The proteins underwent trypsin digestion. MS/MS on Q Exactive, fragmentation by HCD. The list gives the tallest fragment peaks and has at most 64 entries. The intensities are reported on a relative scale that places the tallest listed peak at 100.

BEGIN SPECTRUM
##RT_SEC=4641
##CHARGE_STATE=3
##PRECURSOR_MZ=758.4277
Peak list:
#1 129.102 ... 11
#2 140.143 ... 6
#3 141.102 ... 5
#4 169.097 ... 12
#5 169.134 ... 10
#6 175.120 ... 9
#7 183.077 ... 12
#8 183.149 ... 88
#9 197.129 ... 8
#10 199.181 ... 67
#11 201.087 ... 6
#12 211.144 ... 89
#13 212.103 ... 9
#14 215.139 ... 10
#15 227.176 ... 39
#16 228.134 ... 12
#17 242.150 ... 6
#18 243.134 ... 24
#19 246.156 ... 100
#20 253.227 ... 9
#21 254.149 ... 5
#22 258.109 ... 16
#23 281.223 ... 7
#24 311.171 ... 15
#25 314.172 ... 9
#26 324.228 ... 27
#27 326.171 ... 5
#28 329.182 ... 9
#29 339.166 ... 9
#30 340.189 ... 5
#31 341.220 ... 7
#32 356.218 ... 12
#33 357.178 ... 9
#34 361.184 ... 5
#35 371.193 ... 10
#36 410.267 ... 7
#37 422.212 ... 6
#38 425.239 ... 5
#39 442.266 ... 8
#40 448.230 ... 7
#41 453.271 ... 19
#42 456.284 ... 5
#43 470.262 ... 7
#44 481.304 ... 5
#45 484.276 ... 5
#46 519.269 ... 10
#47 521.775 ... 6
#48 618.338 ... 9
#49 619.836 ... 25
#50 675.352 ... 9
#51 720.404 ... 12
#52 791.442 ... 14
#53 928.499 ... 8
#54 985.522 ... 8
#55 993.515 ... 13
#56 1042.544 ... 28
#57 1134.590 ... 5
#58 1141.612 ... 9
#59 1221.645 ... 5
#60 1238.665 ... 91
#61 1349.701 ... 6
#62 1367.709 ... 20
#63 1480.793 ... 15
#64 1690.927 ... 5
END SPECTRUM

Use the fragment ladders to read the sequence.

The precursor m/z of 758.4277 at charge 3+ translates to a neutral mass of 2272.261 Da.

From a start of water plus a proton (19.018), the y ions read from the C-terminal end:
y1 175.120: +156.102 = R
y2 246.156: +71.036 = A
y3 361.184: +115.028 = D
y ion 720.404: +359.220 = residues left unassigned
y ion 791.442: +71.038 = A
y ion 928.499: +137.057 = H
y ion 985.522: +57.023 = G
y ion 1042.544: +57.022 = G
y ion 1141.612: +99.068 = V
y ion 1238.665: +97.053 = P
y ion 1367.709: +129.044 = E
y ion 1480.793: +113.084 = L/I
y ion 1690.927: +210.134 = a gap, perhaps L/I + P
MH+ exceeds the last y ion by 582.34, corresponding to residues left unassigned

b fragments, read from the N-terminus, starting with one proton (1.007):
b2 227.176: +226.169 = a gap consistent with L/I + L/I
b3 356.218: +129.042 = E
b ion 484.276: +128.058 = a gap, perhaps Q, or A + G

Across the two ladders, b 484.276 to the complement of y 1690.927: 99.07 = V

These steps get as far as <gap 226.169>E<gap 128.058>V<gap 210.134>LEPVGGHA<gap 359.220>DAR, leaving the gaps open. Each L may be isoleucine.

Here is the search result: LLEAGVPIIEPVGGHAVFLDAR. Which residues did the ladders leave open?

226.169 Da is LL, whose residues add up to 226.168.
128.058 Da is AG, whose residues add up to 128.059.
210.134 Da is PI, whose residues add up to 210.137.
359.220 Da is VFL, whose residues add up to 359.221.
The whole peptide comes to 2272.258 Da, against 2272.261 measured.

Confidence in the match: 99%
Fragment assignments:
| m/z | ion |
|---|---|
| 246.156 | y2 |
| 1238.665 | y12 |
| 211.144 | internal-PI |
| 183.149 | internal-PI-CO |
| 199.181 | a2 |
| 227.176 | b2 |
| 1042.544 | y10 |
| 324.228 | internal-PII |
| 619.836 | y12 2+ |
| 243.134 | internal-LE |
| 1367.709 | y13 |
| 453.271 | internal-PIIE |
| 258.109 | internal-EAG |
| 311.171 | y5 2+ |
| 1480.793 | y14 |
| 791.442 | y7 |
| 720.404 | y6 |
| 183.077 | internal-EA-H2O |
| 356.218 | b3 |
| 228.134 | internal-AGV |
| 519.269 | internal-PVGGHA |
| 169.134 | internal-VP-CO |
| 215.139 | internal-LE-CO |
| 371.193 | internal-LEAG |
| 175.120 | y1 |
| 357.178 | internal-EAGV |
| 1141.612 | y11 |
| 314.172 | internal-LEA |
| 675.352 | y13-H2O 2+ |
| 928.499 | y8 |
| 985.522 | y9 |
| 197.129 | internal-VP |
| 448.230 | internal-PVGGH |
| 521.775 | y10 2+ |
| 201.087 | internal-EA |
| 1349.701 | y13-H2O |
| 326.171 | internal-EPV |
| 484.276 | b5 |
| 361.184 | y3 |
| 1690.927 | y16 |
| 1221.645 | y12-NH3 |
| 340.189 | internal-IEP |
| 254.149 | internal-GVP |
| 456.284 | a5 |